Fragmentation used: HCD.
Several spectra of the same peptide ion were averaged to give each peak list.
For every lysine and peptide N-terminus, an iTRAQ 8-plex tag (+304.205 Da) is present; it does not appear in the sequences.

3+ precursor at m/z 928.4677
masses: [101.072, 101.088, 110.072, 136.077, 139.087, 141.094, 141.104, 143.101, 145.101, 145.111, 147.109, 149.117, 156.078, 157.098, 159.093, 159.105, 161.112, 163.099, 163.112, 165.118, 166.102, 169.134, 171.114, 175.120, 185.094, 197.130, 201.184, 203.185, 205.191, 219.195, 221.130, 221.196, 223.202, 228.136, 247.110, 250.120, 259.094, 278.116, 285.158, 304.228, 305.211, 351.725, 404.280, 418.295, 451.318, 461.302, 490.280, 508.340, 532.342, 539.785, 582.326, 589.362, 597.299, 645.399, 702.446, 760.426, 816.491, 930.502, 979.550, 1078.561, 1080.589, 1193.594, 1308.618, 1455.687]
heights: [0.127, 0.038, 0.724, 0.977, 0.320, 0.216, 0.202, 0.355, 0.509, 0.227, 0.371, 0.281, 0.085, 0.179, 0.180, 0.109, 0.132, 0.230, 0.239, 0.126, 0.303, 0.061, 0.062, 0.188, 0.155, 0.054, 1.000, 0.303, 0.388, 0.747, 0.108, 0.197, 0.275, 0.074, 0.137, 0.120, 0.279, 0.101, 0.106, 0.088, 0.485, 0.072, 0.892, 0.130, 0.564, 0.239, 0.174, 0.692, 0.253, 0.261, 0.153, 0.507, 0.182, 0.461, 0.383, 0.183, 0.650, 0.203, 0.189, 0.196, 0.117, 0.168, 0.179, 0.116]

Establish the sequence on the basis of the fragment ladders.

The neutral mass of the precursor (m/z 928.4677, 3+) is 2782.381 Da.

y series (read from the C-terminus; start 19.018, water plus a proton):
y1 451.318: +432.300 = K(+304.21)
y2 508.340: +57.022 = G
y3 645.399: +137.059 = H
y4 760.426: +115.027 = D
y ion 1078.561: +318.135 = a gap (residues unknown)
y ion 1193.594: +115.033 = tentatively D
y ion 1308.618: +115.024 = D
y ion 1455.687: +147.069 = F
The last y ion falls 1327.70 short of MH+, which corresponds to a gap (residues unknown)

From the N-terminus, the b series, with one proton (1.007) as its origin:
b1 404.280: +403.273 = V with the terminal +304.21
b2 461.302: +57.022 = G
b3 532.342: +71.040 = A
b4 589.362: +57.020 = G
b5 702.446: +113.084 = L/I
b6 816.491: +114.045 = N
b7 979.550: +163.059 = Y
b8 1080.589: +101.039 = T

Across the two ladders, b 1080.589 to the complement of y 1455.687: 248.12 = possibly F + T (order not shown)

Partial sequence: VGAGLNYT<248.12>FD<115.033><318.135>DHGK. Any L could be I.

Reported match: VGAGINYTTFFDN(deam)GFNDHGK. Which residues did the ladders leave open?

TF accounts for the 248.12 gap (calc. 248.116).
N(deam) accounts for the 115.033 gap (calc. 115.027).
GFN accounts for the 318.135 gap (calc. 318.133).
The whole peptide comes to 2782.381 Da, against 2782.381 measured.

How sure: 99%
Peak labels: 110.07 is imm(H), 136.08 is imm(Y), 171.11 is internal-GI, 228.14 is internal-IN, 250.12 is internal-NY-CO, 278.12 is internal-NY, 285.16 is internal-GIN, 305.21 is cleaved tag, 404.28 is b1, 451.32 is y1, 461.30 is b2, 508.34 is y2, 532.34 is b3, 539.79 is y7++, 589.36 is b4, 597.30 is y8++, 645.40 is y3, 702.45 is b5, 760.43 is y4, 816.49 is b6, 979.55 is b7, 1078.56 is y7, 1080.59 is b8, 1193.59 is y8, 1308.62 is y9, 1455.69 is y10